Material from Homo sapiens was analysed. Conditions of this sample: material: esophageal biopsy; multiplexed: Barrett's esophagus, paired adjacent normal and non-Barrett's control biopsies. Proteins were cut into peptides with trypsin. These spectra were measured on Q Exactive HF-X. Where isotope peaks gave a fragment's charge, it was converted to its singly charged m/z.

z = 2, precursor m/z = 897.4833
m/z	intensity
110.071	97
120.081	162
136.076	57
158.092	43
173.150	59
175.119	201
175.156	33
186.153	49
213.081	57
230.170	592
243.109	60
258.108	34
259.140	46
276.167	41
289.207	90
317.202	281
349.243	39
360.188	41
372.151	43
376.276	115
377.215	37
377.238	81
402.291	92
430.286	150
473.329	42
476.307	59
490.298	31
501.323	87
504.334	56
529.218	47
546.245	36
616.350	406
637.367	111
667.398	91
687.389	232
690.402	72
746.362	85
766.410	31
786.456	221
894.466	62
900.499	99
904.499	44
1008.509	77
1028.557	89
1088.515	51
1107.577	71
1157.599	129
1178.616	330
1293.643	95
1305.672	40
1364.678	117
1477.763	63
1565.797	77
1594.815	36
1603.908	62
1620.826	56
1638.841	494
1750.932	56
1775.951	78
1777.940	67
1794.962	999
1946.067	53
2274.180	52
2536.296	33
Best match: [+229.1629]-SLADAVNQEFLTTR
Assignment confidence: near certain
PTMs: a TMT 6/10/11-plex tag on the N-terminus
Error: -0.1 ppm
Intensity explained: 57%
Cleavages seen: 13 of 13
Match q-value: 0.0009
Organism: Homo sapiens
Neutral mass: 1792.952 Da
Peptide ends: one end was not made by the enzyme
Order taken from the database: none
Assignments: 175.119 (y1); 276.167 (y2); 377.215 (y3); 490.298 (y4); 637.367 (y5); 766.410 (y6); 894.466 (y7); 1008.509 (y8); 1107.577 (y9); 1178.616 (y10); 1293.643 (y11); 1364.678 (y12); 1477.763 (y13); 317.202 (b1); 430.286 (b2); 501.323 (b3); 616.350 (b4); 687.389 (b5); 786.456 (b6); 900.499 (b7); 1028.557 (b8); 1157.599 (b9); 158.092 (y1-NH3); 259.140 (y2-NH3); 360.188 (y3-NH3); 289.207 (a1); 402.291 (a2); 473.329 (a3); 243.109 (int NQ); 258.108 (int QE); 372.151 (int NQE); 120.081 (F immonium); 230.170 (intact tag)